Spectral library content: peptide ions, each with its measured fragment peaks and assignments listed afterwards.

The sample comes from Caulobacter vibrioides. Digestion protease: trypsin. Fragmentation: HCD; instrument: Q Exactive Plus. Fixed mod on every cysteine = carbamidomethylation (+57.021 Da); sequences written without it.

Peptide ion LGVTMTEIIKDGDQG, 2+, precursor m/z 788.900
129.1024 : 397
171.1126 : 243 [b2]
175.1187 : 546
186.0873 : 256 [y2-18]
187.0711 : 149 [y2-17]
201.1237 : 177 [int(VT)]
205.1013 : 219 [int(TM-28)]
231.0956 : 146 [int(TE)]
233.0947 : 248 [int(TM)]
240.1341 : 163 [int(GVT-18)]
258.1440 : 206 [int(GVT)]
270.1806 : 153 [b3]
353.2162 : 216 [b4-18]
368.2289 : 593
371.2305 : 142 [b4]
408.2611 : 148
409.2474 : 153
521.0830 : 664
619.2681 : 999 [y6]
701.3963 : 209
732.3529 : 694 [b7]
733.3665 : 229
845.4424 : 267 [b8]
974.4868 : 177 [y9]
1055.4484 : 221
1075.5328 : 745 [y10]
P(correct): 99%

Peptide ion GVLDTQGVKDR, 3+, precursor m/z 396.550
84.0451 : 35 [imm(Q-17)]
86.0971 : 474 [imm(L/I)]
101.0714 : 89 [imm(Q)]
110.0718 : 18
119.0820 : 42
129.1024 : 999 [a2]
157.0972 : 194 [b2]
157.1329 : 20
175.1189 : 164 [y1]
183.1122 : 22
189.0870 : 33 [int(DT-28)]
199.0712 : 22 [int(DT-18)]
201.1233 : 74 [int(LD-28)]
217.0820 : 22 [int(DT)]
221.9614 : 24
229.1179 : 83 [int(LD)]
230.1144 : 57 [int(TQ)]
239.9714 : 62
278.0233 : 21
287.6689 : 18 [y5^2+]
290.1466 : 39 [y2]
296.0343 : 19
342.6924 : 42 [y6-18^2+]
343.1851 : 85 [y6-17^2+]
351.6995 : 20 [y6^2+]
375.6989 : 42
393.2143 : 41 [y7-18^2+]
402.2212 : 172 [y7^2+]
418.2389 : 56 [y3]
450.7278 : 49 [y8-18^2+]
459.7350 : 170 [y8^2+]
507.2702 : 21 [b10^2+]
512.2872 : 39
516.2778 : 118 [y9^2+]
517.3108 : 22 [y4]
574.3311 : 249 [y5]
685.3624 : 44 [y6-17]
702.3864 : 55 [y6]
803.4369 : 74 [y7]
918.4591 : 39 [y8]
P(correct): 99%